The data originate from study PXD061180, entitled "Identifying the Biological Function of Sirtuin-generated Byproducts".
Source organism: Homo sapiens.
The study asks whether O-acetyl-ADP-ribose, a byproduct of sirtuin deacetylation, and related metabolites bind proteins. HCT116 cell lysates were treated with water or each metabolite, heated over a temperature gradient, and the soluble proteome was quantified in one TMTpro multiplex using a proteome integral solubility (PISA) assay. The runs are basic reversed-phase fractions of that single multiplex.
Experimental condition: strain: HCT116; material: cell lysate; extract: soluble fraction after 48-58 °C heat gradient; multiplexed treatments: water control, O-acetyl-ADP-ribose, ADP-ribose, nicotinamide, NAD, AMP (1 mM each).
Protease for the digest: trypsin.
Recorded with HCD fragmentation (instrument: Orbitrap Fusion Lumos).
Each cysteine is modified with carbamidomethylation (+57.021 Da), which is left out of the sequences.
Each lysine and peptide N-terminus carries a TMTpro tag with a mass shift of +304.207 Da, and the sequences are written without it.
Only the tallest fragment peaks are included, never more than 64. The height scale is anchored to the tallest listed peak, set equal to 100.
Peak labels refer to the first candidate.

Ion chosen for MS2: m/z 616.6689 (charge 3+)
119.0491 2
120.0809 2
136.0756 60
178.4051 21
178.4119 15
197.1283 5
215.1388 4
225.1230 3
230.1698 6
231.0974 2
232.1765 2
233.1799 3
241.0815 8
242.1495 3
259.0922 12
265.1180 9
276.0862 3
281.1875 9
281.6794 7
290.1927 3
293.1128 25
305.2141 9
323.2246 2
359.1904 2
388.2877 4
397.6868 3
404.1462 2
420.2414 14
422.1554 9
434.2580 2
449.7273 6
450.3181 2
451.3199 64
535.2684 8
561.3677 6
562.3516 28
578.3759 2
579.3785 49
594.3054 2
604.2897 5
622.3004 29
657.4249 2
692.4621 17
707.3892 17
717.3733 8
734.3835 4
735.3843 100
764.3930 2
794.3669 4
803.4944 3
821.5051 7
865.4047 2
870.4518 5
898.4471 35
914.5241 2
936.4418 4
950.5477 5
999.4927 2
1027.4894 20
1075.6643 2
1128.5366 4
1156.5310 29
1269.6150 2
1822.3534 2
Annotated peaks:
ion	m/z
Imm-Y	136.0756
EE-CO internal	231.0974
EE-H2O internal	241.0815
LQ internal	242.1495
EE internal	259.0922
YE-CO internal	265.1180
y2-NH3++	281.6794
y2++	290.1927
YE internal	293.1128
tag ion	305.2141
YEE-H2O internal	404.1462
b1+	420.2414
YEE internal	422.1554
y1+	451.3199
b2+	535.2684
y2-H2O+	561.3677
y2-NH3+	562.3516
y2+	579.3785
a3+	594.3054
b3-H2O+	604.2897
b3+	622.3004
y3+	692.4621
a4+	707.3892
b4-H2O+	717.3733
b4+	735.3843
y4-H2O+	803.4944
y4+	821.5051
a5+	870.4518
b5+	898.4471
y5+	950.5477
a6+	999.4927
b6+	1027.4894
a7+	1128.5366
b7+	1156.5310
b8+	1269.6150
Call: N(+0.98)DSIYEELQK [confident, 99%]
Chemical formula: C69[13C]14H132N14[15N]4O28
Calculated monoisotopic mass: 1846.9810 Da
Bonds covered: 9 of 9
Protein: Bis(5'-adenosyl)-triphosphatase (FHIT, P49789)
Position in protein: 110-119
Species: Homo sapiens
Measured neutral mass: 1846.985 Da